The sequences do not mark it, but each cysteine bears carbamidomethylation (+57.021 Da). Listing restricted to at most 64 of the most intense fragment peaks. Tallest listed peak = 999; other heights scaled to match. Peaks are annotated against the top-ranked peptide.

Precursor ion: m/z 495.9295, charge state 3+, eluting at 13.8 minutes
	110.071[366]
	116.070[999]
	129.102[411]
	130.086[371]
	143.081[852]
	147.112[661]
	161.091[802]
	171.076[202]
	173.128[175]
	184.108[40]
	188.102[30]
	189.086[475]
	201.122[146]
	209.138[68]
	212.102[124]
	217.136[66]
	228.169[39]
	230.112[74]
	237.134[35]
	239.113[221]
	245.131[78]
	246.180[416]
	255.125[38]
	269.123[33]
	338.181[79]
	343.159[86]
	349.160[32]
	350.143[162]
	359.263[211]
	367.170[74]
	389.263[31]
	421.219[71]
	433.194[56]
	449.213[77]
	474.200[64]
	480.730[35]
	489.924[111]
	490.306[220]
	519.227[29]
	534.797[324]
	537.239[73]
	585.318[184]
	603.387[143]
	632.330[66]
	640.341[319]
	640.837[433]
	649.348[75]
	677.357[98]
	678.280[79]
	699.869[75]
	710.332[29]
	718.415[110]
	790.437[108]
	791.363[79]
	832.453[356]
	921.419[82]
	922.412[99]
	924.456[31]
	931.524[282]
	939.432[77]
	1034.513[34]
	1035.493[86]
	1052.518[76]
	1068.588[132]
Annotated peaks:
y1: 147.112
y2: 246.180
y3: 359.263
y4: 490.306
y5: 603.387
y6: 718.415
y7: 832.453
y8: 931.524
y9: 1068.588
y9^2+: 534.797
y10^2+: 585.318
y11^2+: 649.348
y12^2+: 699.869
b2: 189.086
y1-H2O: 129.102
y1-NH3: 130.086
y2-H2O: 228.169
y11-H2O^2+: 640.341
y11-NH3^2+: 640.837
b2-H2O: 171.076
b5-H2O: 537.239
b5-H2O^2+: 269.123
b8-H2O^2+: 433.194
a2: 161.091
precursor-H2O^3+: 489.924
HV-CO internal: 209.138
TQ-H2O internal: 212.102
LM-CO internal: 217.136
TQ internal: 230.112
HV internal: 237.134
TH internal: 239.113
LM internal: 245.131
THV internal: 338.181
NDL internal: 343.159
QTH-H2O internal: 349.160
QTH internal: 367.170
NDLM internal: 474.200
Imm-H: 110.071
Match: STQTHVNDLMLVK
Probability correct: 99%
Modifications: none | Elemental formula: C63H108N18O21S | Precursor error: +0.6 ppm | Protein's organism: Homo sapiens | Measured neutral mass: 1484.767 Da | Stretches of unproven order: none

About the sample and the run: The sample was taken from Homo sapiens. The experiment used HCD for fragmentation.